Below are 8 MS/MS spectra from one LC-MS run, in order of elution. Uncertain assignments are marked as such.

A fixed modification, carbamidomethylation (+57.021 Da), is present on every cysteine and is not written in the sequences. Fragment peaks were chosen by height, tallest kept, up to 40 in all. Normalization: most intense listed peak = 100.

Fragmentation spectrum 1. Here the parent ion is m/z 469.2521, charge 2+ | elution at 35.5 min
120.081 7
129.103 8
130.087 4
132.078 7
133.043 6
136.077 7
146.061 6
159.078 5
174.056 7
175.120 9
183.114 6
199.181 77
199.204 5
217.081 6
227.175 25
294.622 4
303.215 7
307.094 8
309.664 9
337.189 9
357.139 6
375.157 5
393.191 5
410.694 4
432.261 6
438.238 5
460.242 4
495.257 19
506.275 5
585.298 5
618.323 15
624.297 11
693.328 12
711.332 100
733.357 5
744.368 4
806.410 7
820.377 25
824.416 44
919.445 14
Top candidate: ILSEGTW(kyn)K
Match probability: 0.90
Formula: C42H68N10O14
Bonds covered: 6 of 7
Protein's organism: Aspergillus oryzae
Explained peaks:
120.081 7 n/a
129.103 8 y1-H2O
130.087 4 y1-NH3
132.078 7 n/a
133.043 6 n/a
136.077 7 n/a
146.061 6 n/a
159.078 5 internal GT
174.056 7 n/a
175.120 9 n/a
183.114 6 n/a
199.181 77 a2
199.204 5 n/a
217.081 6 internal SE
227.175 25 b2
294.622 4 n/a
303.215 7 n/a
307.094 8 n/a
309.664 9 n/a
337.189 9 y2
357.139 6 n/a
375.157 5 n/a
393.191 5 n/a
410.694 4 n/a
432.261 6 n/a
438.238 5 y3
460.242 4 parent-H2O²⁺
495.257 19 y4
506.275 5 n/a
585.298 5 n/a
618.323 15 n/a
624.297 11 y5
693.328 12 y6-H2O
711.332 100 y6
733.357 5 n/a
744.368 4 n/a
806.410 7 y7-H2O
820.377 25 n/a
824.416 44 y7
919.445 14 n/a

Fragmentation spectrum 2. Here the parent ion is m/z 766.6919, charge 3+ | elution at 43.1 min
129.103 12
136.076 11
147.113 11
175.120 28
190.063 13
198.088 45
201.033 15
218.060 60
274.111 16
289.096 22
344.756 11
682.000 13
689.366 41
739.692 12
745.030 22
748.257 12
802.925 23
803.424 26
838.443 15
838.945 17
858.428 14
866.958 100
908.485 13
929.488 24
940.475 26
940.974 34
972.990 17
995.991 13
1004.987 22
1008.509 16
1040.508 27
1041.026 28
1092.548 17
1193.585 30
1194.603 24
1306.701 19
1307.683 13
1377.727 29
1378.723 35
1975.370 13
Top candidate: GCAEM(ox)GANIALTYASRPQGGEK picked at isotope +1
Match probability: 0.99
Formula: C94H153N29O34S2
Bonds covered: 12 of 21
Protein's organism: Aspergillus oryzae
Explained peaks:
129.103 12 y1-H2O
136.076 11 Y immonium
147.113 11 y1
175.120 28 n/a
190.063 13 a2
198.088 45 n/a
201.033 15 n/a
218.060 60 b2
274.111 16 n/a
289.096 22 b3
344.756 11 n/a
682.000 13 n/a
689.366 41 y13²⁺
739.692 12 n/a
745.030 22 parent-CH4SO³⁺
748.257 12 n/a
802.925 23 y15²⁺
803.424 26 y15²⁺ iso1
838.443 15 y16²⁺
838.945 17 y16²⁺ iso1
858.428 14 y8
866.958 100 y17²⁺
908.485 13 n/a
929.488 24 y9
940.475 26 y18²⁺
940.974 34 y18²⁺ iso1
972.990 17 y19-CH4SO²⁺
995.991 13 y19-H2O²⁺
1004.987 22 y19²⁺
1008.509 16 y20-CH4SO²⁺
1040.508 27 y20²⁺
1041.026 28 n/a
1092.548 17 y10
1193.585 30 y11
1194.603 24 n/a
1306.701 19 n/a
1307.683 13 n/a
1377.727 29 y13
1378.723 35 y13 iso1
1975.370 13 n/a

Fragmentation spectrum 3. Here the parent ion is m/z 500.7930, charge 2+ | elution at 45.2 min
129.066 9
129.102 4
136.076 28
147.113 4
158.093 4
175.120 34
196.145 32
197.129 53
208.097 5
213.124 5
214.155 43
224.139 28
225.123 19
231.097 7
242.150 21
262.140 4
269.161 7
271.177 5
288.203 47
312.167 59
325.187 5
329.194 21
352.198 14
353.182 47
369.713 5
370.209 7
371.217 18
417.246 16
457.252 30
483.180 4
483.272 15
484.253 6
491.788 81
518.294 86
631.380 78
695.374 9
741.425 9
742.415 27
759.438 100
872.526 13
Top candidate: QLQITEIR
Match probability: 0.99
Formula: C43H77N13O14
Bonds covered: 7 of 7
Protein's organism: Aspergillus oryzae
Explained peaks:
129.066 9 n/a
129.102 4 n/a
136.076 28 n/a
147.113 4 n/a
158.093 4 y1-NH3
175.120 34 y1
196.145 32 n/a
197.129 53 n/a
208.097 5 n/a
213.124 5 n/a
214.155 43 a2
224.139 28 b2-H2O
225.123 19 b2-NH3
231.097 7 internal TE
242.150 21 b2
262.140 4 n/a
269.161 7 n/a
271.177 5 y2-NH3
288.203 47 y2
312.167 59 n/a
325.187 5 n/a
329.194 21 n/a
352.198 14 b3-H2O
353.182 47 b3-NH3
369.713 5 n/a
370.209 7 b3
371.217 18 y6-H2O²⁺
417.246 16 y3
457.252 30 n/a
483.180 4 n/a
483.272 15 n/a
484.253 6 n/a
491.788 81 parent-H2O²⁺
518.294 86 y4
631.380 78 y5
695.374 9 b6-H2O
741.425 9 y6-H2O
742.415 27 y6-NH3
759.438 100 y6
872.526 13 y7

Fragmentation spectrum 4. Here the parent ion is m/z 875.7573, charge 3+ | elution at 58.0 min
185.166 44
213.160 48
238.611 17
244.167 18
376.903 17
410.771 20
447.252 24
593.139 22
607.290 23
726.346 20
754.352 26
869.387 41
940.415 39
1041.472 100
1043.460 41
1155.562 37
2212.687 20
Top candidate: VIANAASNVDGVTGNSITADFCTAQK picked at isotope +1
Match probability: 0.70
Competing matches: VIANAASN(deam)VDGVTGNSITADFCTAQK (confidence 0.05); VIAN(deam)AASNVDGVTGNSITADFCTAQK (confidence 0.05); VIANAASNVDGVTGN(deam)SITADFCTAQK (confidence 0.05)
Protein's organism: Aspergillus oryzae
Explained peaks (first sequence):
185.166 44 a2
213.160 48 b2
238.611 17 n/a
244.167 18 n/a
376.903 17 n/a
410.771 20 n/a
447.252 24 y4
593.139 22 n/a
607.290 23 y5
726.346 20 n/a
754.352 26 y6
869.387 41 y7
940.415 39 y8
1041.472 100 y9
1043.460 41 n/a
1155.562 37 n/a
2212.687 20 n/a

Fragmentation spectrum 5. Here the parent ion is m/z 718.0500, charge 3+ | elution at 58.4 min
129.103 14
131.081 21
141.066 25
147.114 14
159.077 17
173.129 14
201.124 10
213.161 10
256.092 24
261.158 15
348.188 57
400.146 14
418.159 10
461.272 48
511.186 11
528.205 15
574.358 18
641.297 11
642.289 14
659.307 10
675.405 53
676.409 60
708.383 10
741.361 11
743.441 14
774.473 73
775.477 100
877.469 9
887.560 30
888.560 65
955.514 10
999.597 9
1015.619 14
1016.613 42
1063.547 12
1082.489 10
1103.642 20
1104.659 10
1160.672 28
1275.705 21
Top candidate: QLIDRDDADGPLVEAPSLVK picked at isotope +1
Match probability: 0.50
Competing matches: another sequence or form (confidence 0.50)
Explained peaks:
129.103 14 y1-H2O
131.081 21 n/a
141.066 25 n/a
147.114 14 y1
159.077 17 n/a
173.129 14 n/a
201.124 10 n/a
213.161 10 n/a
256.092 24 n/a
261.158 15 n/a
348.188 57 n/a
400.146 14 n/a
418.159 10 n/a
461.272 48 n/a
511.186 11 n/a
528.205 15 n/a
574.358 18 n/a
641.297 11 n/a
642.289 14 n/a
659.307 10 n/a
675.405 53 n/a
676.409 60 n/a
708.383 10 n/a
741.361 11 n/a
743.441 14 y7
774.473 73 n/a
775.477 100 n/a
877.469 9 n/a
887.560 30 n/a
888.560 65 n/a
955.514 10 y18²⁺
999.597 9 n/a
1015.619 14 n/a
1016.613 42 n/a
1063.547 12 n/a
1082.489 10 b10-NH3
1103.642 20 n/a
1104.659 10 n/a
1160.672 28 n/a
1275.705 21 n/a

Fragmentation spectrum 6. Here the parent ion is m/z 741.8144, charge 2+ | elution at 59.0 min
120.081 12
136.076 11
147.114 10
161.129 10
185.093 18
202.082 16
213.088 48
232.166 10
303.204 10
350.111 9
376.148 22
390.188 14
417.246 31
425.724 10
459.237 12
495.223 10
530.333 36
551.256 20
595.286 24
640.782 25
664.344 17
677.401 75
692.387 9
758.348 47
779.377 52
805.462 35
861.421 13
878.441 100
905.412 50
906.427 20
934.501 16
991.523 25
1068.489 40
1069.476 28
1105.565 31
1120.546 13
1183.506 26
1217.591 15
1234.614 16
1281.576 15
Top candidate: SDPDYFYTW(diox)TR
Match probability: 0.85
Competing matches: another sequence or form (confidence 0.15)
Formula: C68H87N15O23
Bonds covered: 6 of 10
Protein's organism: Aspergillus oryzae
Explained peaks:
120.081 12 F immonium
136.076 11 Y immonium
147.114 10 n/a
161.129 10 n/a
185.093 18 n/a
202.082 16 n/a
213.088 48 n/a
232.166 10 n/a
303.204 10 n/a
350.111 9 n/a
376.148 22 internal PDY
390.188 14 n/a
417.246 31 n/a
425.724 10 n/a
459.237 12 n/a
495.223 10 n/a
530.333 36 n/a
551.256 20 n/a
595.286 24 y4
640.782 25 y9²⁺
664.344 17 n/a
677.401 75 n/a
692.387 9 n/a
758.348 47 y5
779.377 52 n/a
805.462 35 n/a
861.421 13 n/a
878.441 100 n/a
905.412 50 y6
906.427 20 n/a
934.501 16 n/a
991.523 25 n/a
1068.489 40 y7
1069.476 28 n/a
1105.565 31 n/a
1120.546 13 n/a
1183.506 26 y8
1217.591 15 n/a
1234.614 16 n/a
1281.576 15 n/a

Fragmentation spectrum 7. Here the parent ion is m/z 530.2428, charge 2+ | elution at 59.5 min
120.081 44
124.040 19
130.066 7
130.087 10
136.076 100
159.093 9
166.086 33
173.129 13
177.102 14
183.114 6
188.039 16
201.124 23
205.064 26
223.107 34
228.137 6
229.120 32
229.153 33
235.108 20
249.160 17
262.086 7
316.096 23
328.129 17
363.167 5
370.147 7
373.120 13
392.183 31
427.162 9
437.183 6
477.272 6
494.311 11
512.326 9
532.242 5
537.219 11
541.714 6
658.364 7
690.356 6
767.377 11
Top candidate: LDYIQGM(ox)GF
Match probability: 0.99
Formula: C48H70N10O15S
Bonds covered: 6 of 8
Explained peaks:
120.081 44 F immonium
124.040 19 n/a
130.066 7 n/a
130.087 10 n/a
136.076 100 Y immonium
159.093 9 n/a
166.086 33 y1
173.129 13 n/a
177.102 14 n/a
183.114 6 n/a
188.039 16 n/a
201.124 23 a2
205.064 26 internal GM(ox)
223.107 34 y2
228.137 6 n/a
229.120 32 b2
229.153 33 n/a
235.108 20 n/a
249.160 17 n/a
262.086 7 internal GM(ox)G
316.096 23 n/a
328.129 17 n/a
363.167 5 y4-CH4SO
370.147 7 y3
373.120 13 n/a
392.183 31 b3
427.162 9 y4
437.183 6 n/a
477.272 6 n/a
494.311 11 n/a
512.326 9 n/a
532.242 5 n/a
537.219 11 n/a
541.714 6 n/a
658.364 7 n/a
690.356 6 b6
767.377 11 y7-CH4SO

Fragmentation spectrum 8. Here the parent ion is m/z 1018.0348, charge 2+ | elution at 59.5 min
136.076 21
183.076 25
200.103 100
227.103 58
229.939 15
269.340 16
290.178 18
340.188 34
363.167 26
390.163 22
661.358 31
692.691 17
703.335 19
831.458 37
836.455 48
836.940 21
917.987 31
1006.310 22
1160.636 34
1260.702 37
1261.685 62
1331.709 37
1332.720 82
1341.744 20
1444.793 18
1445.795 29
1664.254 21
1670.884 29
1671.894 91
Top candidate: AQYPEIATTN(deam)LAVNSELAK picked at isotope +1
Match probability: 0.75
Competing matches: AQYPEIATTNLAVNSELAK picked at isotope +2 (confidence 0.15)
Protein's organism: Aspergillus oryzae
Explained peaks (first sequence):
136.076 21 Y immonium
183.076 25 b2-NH3
200.103 100 b2
227.103 58 internal PE
229.939 15 n/a
269.340 16 n/a
290.178 18 n/a
340.188 34 internal PEI
363.167 26 b3
390.163 22 n/a
661.358 31 y6
692.691 17 n/a
703.335 19 n/a
831.458 37 y8
836.455 48 y16²⁺
836.940 21 n/a
917.987 31 y17²⁺
1006.310 22 n/a
1160.636 34 y11
1260.702 37 n/a
1261.685 62 y12
1331.709 37 n/a
1332.720 82 y13
1341.744 20 n/a
1444.793 18 n/a
1445.795 29 y14
1664.254 21 n/a
1670.884 29 n/a
1671.894 91 y16

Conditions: Species listed for the study: Lathyrus oleraceus and Aspergillus oryzae RIB40. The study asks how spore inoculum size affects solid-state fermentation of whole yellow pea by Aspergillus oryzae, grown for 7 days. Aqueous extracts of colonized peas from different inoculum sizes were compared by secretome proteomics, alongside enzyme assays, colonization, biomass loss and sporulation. Recorded for this sample: material: aqueous extract of colonized pea; time: 7 days; medium: whole yellow pea (solid-state fermentation). The sample was digested using trypsin. Mass spectrometer: Orbitrap Exploris 480.